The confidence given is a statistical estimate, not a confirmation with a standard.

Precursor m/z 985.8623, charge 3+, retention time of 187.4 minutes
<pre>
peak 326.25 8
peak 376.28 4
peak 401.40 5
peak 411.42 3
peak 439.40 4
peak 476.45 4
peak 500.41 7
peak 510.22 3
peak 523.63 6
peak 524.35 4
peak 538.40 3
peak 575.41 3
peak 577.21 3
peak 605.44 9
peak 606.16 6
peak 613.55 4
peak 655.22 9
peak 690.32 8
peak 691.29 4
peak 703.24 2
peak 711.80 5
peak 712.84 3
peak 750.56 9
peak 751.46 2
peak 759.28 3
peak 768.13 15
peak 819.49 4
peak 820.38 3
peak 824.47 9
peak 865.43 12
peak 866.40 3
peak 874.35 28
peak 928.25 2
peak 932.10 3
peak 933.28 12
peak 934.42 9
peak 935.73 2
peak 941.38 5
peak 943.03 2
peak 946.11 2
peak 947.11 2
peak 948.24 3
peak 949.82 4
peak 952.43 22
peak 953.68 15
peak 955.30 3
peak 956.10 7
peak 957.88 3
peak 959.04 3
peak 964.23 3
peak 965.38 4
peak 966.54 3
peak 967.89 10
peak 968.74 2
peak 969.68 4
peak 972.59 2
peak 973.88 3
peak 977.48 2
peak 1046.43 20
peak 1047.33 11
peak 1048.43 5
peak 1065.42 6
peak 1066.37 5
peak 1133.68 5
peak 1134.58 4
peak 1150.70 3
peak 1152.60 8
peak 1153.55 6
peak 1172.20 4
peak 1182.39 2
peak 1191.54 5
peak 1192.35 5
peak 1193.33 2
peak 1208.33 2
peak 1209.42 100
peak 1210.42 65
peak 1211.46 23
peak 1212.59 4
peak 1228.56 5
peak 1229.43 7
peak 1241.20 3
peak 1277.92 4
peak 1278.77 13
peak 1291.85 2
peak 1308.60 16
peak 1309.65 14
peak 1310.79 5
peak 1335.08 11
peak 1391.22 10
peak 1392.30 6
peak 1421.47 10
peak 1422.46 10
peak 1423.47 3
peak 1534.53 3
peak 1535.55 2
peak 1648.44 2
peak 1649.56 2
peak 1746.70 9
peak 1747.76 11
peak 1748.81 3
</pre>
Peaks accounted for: 865.43 y7+, 952.43 y8+, 1065.42 y9+, 1152.60 y10+, 1308.60 y12+, 655.22 y12++, 768.13 y14++, 955.30 y17++, 1133.68 y20++, 690.32 b4+, 933.28 b6+, 1209.42 b8+, 1421.47 b10+, 1534.53 b11+, 824.47 b12++, 1746.70 b13+, 1228.56 b20++, 1335.08 b22++, 1391.22 b23++, 605.44 y11++ or b8++, 874.35 y16++ or b13++, 1046.43 b7+ or b17++, 691.29 b4+ M+1, 866.40 y7+ M+1, 1153.55 y10+ M+1, 1210.42 b8+ M+1, 1309.65 y12+ M+1, 1422.46 b10+ M+1, 1535.55 b11+ M+1, 1747.76 b13+ M+1
Shortlist:
#1 (tmt)-MDVDENLYPDLLVGSLSDHIVLLR	0.99
Chemical formula: C129[13C]4H216N31[15N]O41S | Bonds covered: 15 of 23 | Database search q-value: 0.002 | Protein: Integrin alpha-3 (Itga3, Q62470) | Protein's organism: Mus musculus | Neutral mass: 2954.565 Da | Order taken from the database: M1-D4, E5-N6, P9-D10, D18-I20, V21-L22

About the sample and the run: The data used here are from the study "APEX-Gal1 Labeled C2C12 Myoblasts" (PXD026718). Species of origin: Mus musculus. Conditions of this sample: strain: C2C12; material: myoblast cells; treatment: APEX-galectin-1 proximity labeling; extract: streptavidin enrichment of biotinylated proteins. Proteins were subjected to digestion with trypsin. Which instrument and fragmentation? Orbitrap Fusion and CID. Fragment tolerance: 0.5 m/z.